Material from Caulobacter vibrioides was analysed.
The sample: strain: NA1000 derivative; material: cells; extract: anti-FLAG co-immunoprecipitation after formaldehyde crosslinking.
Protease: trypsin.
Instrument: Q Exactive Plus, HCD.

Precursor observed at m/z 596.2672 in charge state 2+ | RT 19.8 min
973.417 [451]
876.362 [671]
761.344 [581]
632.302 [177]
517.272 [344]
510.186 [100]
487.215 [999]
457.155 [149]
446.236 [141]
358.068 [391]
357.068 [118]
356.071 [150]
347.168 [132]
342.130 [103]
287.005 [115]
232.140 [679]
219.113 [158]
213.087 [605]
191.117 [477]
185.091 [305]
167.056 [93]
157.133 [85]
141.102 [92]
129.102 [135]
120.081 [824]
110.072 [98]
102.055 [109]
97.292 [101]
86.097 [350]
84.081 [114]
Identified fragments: 232.140 (y2 +GR) | 347.168 (y3 +D) | 446.236 (y4 +V) | 517.272 (y5 +A) | 632.302 (y6 +D) | 761.344 (y7 +E) | 876.362 (y8 +D) | 973.417 (y9 +P) | 487.215 (y9 2+) | 219.113 (b2 +FA) | 191.117 (a2) | 185.091 (internal-PD-CO) | 213.087 (internal-PD) | 342.130 (internal-PDE) | 457.155 (internal-PDED) | 102.055 (immonium E) | 120.081 (immonium F)
Possible sequences:
* FAPDEDAVDGR (confident, 99%)
Intensity explained: 78%
Taxon: Caulobacter vibrioides